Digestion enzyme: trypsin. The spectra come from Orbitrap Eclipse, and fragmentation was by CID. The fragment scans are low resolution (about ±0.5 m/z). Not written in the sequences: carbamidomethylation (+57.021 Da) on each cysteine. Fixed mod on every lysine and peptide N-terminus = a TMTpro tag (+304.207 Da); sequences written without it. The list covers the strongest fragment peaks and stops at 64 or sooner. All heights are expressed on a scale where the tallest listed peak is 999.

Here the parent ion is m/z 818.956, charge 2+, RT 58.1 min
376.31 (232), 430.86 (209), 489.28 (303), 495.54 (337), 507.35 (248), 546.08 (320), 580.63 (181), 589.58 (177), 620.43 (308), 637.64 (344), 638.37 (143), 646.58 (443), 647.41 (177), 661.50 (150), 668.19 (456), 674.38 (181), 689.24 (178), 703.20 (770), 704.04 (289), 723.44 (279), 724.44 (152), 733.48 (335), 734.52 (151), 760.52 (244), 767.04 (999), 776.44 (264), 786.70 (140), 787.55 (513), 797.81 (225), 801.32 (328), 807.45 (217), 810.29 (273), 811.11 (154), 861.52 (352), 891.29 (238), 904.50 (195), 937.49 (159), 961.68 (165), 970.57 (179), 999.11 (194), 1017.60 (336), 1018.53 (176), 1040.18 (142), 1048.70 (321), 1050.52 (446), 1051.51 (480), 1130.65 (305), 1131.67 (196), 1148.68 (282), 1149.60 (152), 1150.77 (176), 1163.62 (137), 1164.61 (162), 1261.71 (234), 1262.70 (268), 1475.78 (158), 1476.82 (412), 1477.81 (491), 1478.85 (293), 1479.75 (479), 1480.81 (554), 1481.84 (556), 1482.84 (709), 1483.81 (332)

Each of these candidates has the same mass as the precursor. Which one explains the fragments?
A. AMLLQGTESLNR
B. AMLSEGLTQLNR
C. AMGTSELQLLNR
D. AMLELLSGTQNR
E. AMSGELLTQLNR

AMLLQGTESLNR, listed as A. The number of matched b and y ions is 12 for A, 7 for B, 4 for C, 6 for D and 4 for E.

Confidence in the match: 99%
Assigned peaks: 376.31 = b1; 489.28 = y4; 507.35 = b2; 620.43 = b3; 733.48 = b4; 734.52 = b4+i; 776.44 = y7; 810.29 = precursor-18^2; 861.52 = b5; 904.50 = y8; 1017.60 = y9; 1018.53 = y9+i; 1130.65 = y10; 1148.68 = b8; 1149.60 = b8+i; 1261.71 = y11